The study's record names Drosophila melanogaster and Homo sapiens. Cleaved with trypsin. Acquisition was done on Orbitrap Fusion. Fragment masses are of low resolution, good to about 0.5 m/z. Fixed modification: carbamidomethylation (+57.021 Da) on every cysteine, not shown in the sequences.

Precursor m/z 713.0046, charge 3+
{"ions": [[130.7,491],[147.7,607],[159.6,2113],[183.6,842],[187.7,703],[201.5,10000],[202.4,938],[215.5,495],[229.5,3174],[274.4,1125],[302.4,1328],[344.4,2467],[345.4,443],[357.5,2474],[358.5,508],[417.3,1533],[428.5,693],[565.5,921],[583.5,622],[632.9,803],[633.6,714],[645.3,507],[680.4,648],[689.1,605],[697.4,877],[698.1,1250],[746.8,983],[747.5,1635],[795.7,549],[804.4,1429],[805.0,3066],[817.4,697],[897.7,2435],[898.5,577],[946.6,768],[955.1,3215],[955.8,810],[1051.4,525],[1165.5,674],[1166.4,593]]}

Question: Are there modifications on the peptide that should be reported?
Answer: No reportable modification.

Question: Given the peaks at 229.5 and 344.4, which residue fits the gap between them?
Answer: The observed gap, 114.9, agrees with the residue mass of aspartate (D), 115.0.

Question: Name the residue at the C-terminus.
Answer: Lysine, symbol K.

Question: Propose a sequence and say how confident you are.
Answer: DLDWDVEVNSFHDHAPIK
Confidence: 99%

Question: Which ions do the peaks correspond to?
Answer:
| m/z | ion |
|---|---|
| 201.5 | a2 |
| 955.1 | y16++ |
| 229.5 | b2 |
| 357.5 | y3 |
| 344.4 | b3 |
| 897.7 | y15++ |
| 804.4 | y14++ |
| 746.8 | y13++ |
| 565.5 | y5 |
| 697.4 | y12++ |
| 632.9 | y11++ |
| 428.5 | y4 |
| 583.5 | y10++ |
| 795.7 | y14-H2O++ |
| 358.5 | y3 M+1 |
| 645.3 | b5 |

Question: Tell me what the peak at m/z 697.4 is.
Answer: m/z 697.4 corresponds to y12++, i.e. the last 12 residues (EVNSFHDHAPIK), charge 2+.

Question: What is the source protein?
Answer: Glutaminyl-peptide cyclotransferase (isoQC, Q86PD7, Drosophila melanogaster), residues 95 to 112; the same sequence is also encoded elsewhere (other genes: 1).

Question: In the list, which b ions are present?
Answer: b2, b3 and b5.

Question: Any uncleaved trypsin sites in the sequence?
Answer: Count: 0.